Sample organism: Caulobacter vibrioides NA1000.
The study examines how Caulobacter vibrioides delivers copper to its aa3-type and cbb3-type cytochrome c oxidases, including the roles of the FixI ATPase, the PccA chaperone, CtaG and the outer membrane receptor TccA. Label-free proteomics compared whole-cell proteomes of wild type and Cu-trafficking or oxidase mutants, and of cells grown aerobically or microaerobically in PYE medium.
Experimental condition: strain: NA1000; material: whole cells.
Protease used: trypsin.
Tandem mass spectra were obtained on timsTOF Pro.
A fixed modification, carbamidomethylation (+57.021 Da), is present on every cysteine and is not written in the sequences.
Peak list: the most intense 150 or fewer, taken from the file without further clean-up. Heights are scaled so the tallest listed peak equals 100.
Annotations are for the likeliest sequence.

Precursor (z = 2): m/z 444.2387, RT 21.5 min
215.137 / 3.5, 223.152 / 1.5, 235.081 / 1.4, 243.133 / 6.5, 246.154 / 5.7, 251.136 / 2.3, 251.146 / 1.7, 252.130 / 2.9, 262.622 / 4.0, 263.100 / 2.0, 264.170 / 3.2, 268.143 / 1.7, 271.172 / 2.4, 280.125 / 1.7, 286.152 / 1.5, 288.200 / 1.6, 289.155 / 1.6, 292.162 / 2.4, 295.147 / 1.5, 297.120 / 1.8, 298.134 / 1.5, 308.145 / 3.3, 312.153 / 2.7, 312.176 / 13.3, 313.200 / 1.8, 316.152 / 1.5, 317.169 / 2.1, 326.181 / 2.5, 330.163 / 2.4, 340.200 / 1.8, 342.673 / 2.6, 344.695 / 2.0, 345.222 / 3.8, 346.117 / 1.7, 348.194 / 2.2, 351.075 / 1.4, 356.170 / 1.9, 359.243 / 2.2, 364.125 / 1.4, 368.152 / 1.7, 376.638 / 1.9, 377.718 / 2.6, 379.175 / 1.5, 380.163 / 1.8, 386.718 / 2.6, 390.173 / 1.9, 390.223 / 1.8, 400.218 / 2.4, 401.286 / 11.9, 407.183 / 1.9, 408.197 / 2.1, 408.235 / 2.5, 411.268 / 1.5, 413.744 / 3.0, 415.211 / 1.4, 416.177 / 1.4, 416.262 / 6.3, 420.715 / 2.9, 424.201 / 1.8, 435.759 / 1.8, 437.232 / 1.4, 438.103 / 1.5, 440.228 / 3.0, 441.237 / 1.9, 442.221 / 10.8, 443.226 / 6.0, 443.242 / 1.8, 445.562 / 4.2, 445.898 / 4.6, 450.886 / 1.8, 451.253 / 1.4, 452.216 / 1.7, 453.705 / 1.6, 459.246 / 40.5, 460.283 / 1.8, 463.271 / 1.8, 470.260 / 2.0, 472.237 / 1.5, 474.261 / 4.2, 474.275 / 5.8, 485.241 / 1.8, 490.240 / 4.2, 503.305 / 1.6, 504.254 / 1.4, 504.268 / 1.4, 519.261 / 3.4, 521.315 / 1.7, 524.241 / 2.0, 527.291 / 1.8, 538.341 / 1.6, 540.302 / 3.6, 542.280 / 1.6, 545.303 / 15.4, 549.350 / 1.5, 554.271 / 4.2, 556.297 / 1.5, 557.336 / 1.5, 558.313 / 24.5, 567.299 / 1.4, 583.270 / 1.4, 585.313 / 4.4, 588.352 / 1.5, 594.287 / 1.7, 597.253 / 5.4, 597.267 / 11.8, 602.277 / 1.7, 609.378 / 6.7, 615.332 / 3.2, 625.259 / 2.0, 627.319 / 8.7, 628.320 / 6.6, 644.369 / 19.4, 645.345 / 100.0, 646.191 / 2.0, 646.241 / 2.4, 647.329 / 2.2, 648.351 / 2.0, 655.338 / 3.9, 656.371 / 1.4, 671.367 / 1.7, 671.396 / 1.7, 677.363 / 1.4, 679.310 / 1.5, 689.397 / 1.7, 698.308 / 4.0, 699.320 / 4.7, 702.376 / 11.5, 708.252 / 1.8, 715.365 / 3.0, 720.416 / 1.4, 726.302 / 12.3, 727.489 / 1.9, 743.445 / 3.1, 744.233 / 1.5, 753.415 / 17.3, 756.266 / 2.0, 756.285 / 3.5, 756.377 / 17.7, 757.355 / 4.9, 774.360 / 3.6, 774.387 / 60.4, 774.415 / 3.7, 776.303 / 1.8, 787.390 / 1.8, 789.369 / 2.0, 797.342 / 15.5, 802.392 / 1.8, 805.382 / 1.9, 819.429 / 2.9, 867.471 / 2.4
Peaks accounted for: a2 = 215.137, b2 = 243.133, y2-17 = 295.147, b3-18 = 312.153, y2 = 312.176, b3 = 330.163, y3-18 = 441.237, y3-17 = 442.221, y3-17 M+1 = 443.226, y3 = 459.246, y4-18 = 540.302, y4 = 558.313, y5 = 645.345, y6-18 = 756.377, y6-17 = 757.355, y6 = 774.387
Best match: IESVFHR [very strong]
PTMs: none | Share of listed intensity explained: 42% | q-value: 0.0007 | Species: Caulobacter vibrioides | Neutral mass: 886.463 Da | Residues whose order the peaks leave open: H6-R7